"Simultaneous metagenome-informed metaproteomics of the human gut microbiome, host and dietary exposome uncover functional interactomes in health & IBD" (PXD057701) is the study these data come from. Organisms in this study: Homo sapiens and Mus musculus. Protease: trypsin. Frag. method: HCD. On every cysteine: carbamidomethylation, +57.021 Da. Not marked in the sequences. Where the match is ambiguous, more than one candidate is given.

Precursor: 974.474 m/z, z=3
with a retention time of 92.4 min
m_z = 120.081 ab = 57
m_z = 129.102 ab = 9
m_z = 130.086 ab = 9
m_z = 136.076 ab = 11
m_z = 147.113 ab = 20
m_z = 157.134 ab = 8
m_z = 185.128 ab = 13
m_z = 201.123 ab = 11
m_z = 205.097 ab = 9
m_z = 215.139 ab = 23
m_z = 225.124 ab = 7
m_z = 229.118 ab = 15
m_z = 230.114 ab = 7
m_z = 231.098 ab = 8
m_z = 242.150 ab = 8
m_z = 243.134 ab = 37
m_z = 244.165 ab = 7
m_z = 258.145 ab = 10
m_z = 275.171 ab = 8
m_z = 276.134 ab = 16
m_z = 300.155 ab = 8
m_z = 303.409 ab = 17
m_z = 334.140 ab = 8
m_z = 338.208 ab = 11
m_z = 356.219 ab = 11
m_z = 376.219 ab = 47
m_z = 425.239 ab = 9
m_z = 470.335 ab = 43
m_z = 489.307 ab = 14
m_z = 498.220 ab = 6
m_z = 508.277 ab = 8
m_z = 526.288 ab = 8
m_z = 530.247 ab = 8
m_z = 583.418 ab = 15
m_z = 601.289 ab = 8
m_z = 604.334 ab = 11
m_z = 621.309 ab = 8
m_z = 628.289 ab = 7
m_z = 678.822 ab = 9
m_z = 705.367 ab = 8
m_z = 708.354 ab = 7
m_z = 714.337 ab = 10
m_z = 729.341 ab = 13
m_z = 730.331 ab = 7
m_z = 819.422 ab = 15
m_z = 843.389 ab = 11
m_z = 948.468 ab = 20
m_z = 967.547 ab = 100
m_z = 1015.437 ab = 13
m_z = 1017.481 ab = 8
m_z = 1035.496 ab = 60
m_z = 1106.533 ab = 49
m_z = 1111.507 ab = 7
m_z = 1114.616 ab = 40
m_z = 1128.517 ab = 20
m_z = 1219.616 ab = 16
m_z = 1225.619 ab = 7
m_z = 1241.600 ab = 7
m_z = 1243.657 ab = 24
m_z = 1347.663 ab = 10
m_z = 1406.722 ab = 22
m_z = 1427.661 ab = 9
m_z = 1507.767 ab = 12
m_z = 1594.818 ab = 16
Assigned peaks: 147.113 -> y1; 275.171 -> y2; 376.219 -> y3; 489.307 -> y4; 604.334 -> y5; 819.422 -> y7; 948.468 -> y8; 1035.496 -> y9; 1106.533 -> y10; 1219.616 -> y11; 1347.663 -> y13; 185.128 -> b2; 530.247 -> b5; 601.289 -> b6; 729.341 -> b7; 843.389 -> b8; 1015.437 -> b10; 1128.517 -> b11; 1241.600 -> b12; 1427.661 -> b14; 129.102 -> y1-H2O; 130.086 -> y1-NH3; 258.145 -> y2-NH3; 1017.481 -> y9-H2O; 157.134 -> a2; 201.123 -> int. ID-CO; 205.097 -> int. FG; 215.139 -> int. IT; 229.118 -> int. ID; 230.114 -> int. TQ; 242.150 -> int. GAL; 276.134 -> int. AFG; 300.155 -> int. IDA; 334.140 -> int. DAF; 120.081 -> immonium F
Candidate peptides: {"LATDEAQNN(+0.98)GLIDAFGALASENTDITQK": "high"}
Mods: deamidation on N9
Theoretical neutral mass: 2920.3938 Da
Bonds covered: 20 of 27
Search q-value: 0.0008
Organism: Mus musculus
Order not fixed by the main ion series: L1-A2, T3-E5, N9-G10, D13-A14, G16-A17, N22-T23